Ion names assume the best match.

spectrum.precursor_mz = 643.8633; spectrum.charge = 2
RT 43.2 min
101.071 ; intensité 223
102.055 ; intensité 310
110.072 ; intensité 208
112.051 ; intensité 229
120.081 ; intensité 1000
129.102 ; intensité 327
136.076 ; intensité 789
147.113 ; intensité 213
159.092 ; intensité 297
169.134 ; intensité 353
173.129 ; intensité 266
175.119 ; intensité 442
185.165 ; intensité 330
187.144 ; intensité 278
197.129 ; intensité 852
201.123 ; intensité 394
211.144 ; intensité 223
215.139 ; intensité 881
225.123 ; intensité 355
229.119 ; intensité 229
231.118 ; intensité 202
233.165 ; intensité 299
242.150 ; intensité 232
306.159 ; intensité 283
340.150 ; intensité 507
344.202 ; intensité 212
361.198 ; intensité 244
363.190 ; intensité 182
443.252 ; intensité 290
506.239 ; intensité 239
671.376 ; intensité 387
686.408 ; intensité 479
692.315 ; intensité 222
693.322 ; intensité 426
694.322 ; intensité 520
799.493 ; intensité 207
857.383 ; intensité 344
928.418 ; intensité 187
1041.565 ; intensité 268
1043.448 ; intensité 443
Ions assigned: imm(E) = 102.055 | y1-H2O = 129.102 | y1 = 147.113 | y3 = 363.190 | y6 = 686.408 | y7 = 799.493
Proposed peptide: SGETIIPIITDK
Reliability: moderate, 80%
Not ruled out: another sequence or form, very weak, 20%

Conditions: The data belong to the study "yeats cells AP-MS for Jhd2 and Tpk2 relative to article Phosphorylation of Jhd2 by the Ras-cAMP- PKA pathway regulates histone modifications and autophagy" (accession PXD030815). Origin (species): Saccharomyces cerevisiae. Sample details: material: affinity-purified protein complexes from cell lysate; medium: YPD rich medium; time: grown to OD600 1.0; extract: anti-FLAG or IgG bead affinity purification, on-bead trypsin digest. Digestion was done with trypsin. The spectra come from Q Exactive HF, and fragmentation was by HCD.